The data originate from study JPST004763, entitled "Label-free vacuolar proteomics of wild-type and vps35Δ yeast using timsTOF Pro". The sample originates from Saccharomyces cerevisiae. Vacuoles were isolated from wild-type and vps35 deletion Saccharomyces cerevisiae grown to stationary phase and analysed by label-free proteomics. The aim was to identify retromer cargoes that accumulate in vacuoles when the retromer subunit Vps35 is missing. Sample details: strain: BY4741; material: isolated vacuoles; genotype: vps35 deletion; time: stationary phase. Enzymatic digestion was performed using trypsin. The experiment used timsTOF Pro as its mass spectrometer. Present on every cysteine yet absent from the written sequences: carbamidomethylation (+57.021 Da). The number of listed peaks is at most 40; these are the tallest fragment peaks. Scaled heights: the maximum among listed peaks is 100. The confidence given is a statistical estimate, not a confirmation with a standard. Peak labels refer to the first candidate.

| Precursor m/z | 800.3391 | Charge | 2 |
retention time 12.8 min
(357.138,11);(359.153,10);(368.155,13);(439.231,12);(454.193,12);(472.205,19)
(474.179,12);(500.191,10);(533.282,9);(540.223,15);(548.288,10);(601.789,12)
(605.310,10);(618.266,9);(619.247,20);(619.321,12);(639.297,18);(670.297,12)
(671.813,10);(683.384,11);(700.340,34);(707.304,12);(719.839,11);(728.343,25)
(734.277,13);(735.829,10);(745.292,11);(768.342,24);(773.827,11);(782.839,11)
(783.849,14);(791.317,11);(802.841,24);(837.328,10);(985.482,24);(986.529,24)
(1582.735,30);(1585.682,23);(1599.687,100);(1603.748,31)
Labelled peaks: 619.321 [y5], 619.247 [b6-H2O], 734.277 [b7-H2O], 768.342 [p-CH4SO++], 1599.687 [p]
Possible peptides:
- FMDGSVDNDM(ox)PISR: 60%